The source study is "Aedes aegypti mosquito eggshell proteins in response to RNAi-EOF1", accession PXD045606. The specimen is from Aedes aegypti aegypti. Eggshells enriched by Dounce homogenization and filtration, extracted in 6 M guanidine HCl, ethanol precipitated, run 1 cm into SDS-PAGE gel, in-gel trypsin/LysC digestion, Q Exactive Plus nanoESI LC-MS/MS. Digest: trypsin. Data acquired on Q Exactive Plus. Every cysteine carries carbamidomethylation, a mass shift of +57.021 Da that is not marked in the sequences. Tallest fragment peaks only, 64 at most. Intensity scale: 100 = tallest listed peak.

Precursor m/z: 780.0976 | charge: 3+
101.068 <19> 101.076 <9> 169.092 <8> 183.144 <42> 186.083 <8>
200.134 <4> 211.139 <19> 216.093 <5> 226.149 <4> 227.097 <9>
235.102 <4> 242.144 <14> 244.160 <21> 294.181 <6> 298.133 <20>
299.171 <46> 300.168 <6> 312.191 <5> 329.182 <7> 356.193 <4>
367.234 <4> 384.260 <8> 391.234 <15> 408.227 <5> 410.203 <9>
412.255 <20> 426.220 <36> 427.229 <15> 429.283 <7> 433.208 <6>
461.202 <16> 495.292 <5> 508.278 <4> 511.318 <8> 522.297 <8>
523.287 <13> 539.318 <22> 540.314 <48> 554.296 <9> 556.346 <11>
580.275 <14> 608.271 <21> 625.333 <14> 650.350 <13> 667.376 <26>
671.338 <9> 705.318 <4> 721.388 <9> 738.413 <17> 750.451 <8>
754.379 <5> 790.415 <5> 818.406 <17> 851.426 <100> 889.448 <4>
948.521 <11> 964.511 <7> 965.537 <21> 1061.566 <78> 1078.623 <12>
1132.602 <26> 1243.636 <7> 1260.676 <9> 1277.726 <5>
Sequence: LGQLQPLTNLQAPIPEAYFPK (confidence 99%)
Modifications: none
Chemical formula: C110H172N26O30
Precursor error: -1.0 ppm
Matched intensity: 65%
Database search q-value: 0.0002
Observed mass: 2337.271 Da
Residues whose order the peaks leave open: L1-Q3, P6-L7, T8-N9, F19-K21
Peak labels: y7 = 851.43 | y9 = 1061.57 | b5 = 540.31 | b3 = 299.17 | y7^2 = 426.22 | y10 = 1132.60 | int(PLTNLQ) = 667.38 | int(PLTNL) = 539.32 | int(PEAYF) = 608.27 | b9 = 965.54 | b4 = 412.26 | int(PEAY) = 461.20 | y3 = 391.23 | int(GQLQ) = 427.23 | y5 = 625.33 | b5-NH3 = 523.29 | b10 = 1078.62 | b9-NH3 = 948.52 | y4 = 554.30 | int(PIPEAY) = 671.34 | b5-H2O = 522.30 | b7 = 750.45 | a4 = 384.26 | int(LTN) = 329.18 | y8 = 964.51 | y11-NH3 = 1243.64 | int(PLT-H2O) = 294.18 | int(PLT) = 312.19 | b12 = 1277.73 | y6 = 754.38 | int(PEAYFP) = 705.32 | int(NLQ) = 356.19 | int(PIPEA) = 508.28